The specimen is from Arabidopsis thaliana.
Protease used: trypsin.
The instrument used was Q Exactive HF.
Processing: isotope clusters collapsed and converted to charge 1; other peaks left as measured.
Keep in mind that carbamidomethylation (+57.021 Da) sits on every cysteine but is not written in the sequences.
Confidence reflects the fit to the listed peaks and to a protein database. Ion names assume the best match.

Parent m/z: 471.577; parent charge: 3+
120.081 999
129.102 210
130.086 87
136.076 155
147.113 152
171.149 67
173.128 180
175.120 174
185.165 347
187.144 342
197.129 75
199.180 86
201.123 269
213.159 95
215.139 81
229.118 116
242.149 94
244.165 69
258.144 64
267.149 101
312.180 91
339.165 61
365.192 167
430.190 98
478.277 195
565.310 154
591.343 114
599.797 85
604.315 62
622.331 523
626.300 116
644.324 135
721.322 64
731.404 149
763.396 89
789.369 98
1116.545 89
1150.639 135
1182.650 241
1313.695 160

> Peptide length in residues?
Number of residues: 12.

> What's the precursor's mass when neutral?
1411.709 Da, the result of (m/z minus 1.00728) times 3.

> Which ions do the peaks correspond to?
175.12,y1 +R
365.19,y2 +W(+3.99)
478.28,y3 +L
565.31,y4 +S
622.33,y5 +G
599.80,y10^2
215.14,b2 +TI
644.32,b6
604.32,y5-H2O
197.13,b2-H2O
187.14,a2
173.13,int(SL-CO)
201.12,int(SL)
258.14,int(GSL)
430.19,int(KDEG)
120.08,F immonium

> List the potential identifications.
#1 TIKDEGFGSLW(+3.99)R - 90%

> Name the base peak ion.
m/z 120.081: F immonium, the immonium ion of phenylalanine.

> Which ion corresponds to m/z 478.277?
The peak at m/z 478.277 comes from y3, that is, the last 3 residues (LWR), charge 1+.

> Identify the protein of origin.
ADP,ATP carrier protein 1, mitochondrial (AAC1, P31167), residues 134 to 145; it is shared, with other genes numbering 1.